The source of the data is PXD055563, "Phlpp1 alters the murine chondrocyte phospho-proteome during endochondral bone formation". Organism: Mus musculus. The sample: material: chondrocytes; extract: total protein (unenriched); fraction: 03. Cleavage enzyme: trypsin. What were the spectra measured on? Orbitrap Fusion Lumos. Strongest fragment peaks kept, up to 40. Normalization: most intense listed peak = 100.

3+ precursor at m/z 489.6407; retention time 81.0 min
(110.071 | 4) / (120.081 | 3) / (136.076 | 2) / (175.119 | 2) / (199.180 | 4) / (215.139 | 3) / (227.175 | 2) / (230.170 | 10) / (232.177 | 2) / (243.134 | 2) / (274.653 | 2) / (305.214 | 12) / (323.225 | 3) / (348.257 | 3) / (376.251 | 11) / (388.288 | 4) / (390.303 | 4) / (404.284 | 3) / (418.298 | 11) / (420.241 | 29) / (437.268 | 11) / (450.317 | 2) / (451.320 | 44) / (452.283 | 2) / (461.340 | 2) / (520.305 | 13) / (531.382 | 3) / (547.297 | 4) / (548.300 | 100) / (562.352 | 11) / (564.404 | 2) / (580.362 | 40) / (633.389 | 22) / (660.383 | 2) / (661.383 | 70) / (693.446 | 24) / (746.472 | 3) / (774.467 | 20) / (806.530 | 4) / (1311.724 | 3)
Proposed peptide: [TMTpro]-DQLLLEK[TMTpro]
Conf.: low
Next best: [TMTpro]-DQILLEK[TMTpro] - low
These differ only by I and L, which have the same mass.
Observed mass: 1465.900 Da
Peak labels for the leading candidate: 199.180 internal-LL-CO | 215.139 internal-LE-CO | 227.175 internal-LL | 243.134 internal-LE | 305.214 intact tag | 420.241 b1 | 451.320 y1 | 520.305 a2 | 548.300 b2 | 562.352 y2-H2O | 580.362 y2 | 633.389 a3 | 661.383 b3 | 693.446 y3 | 746.472 a4 | 774.467 b4 | 806.530 y4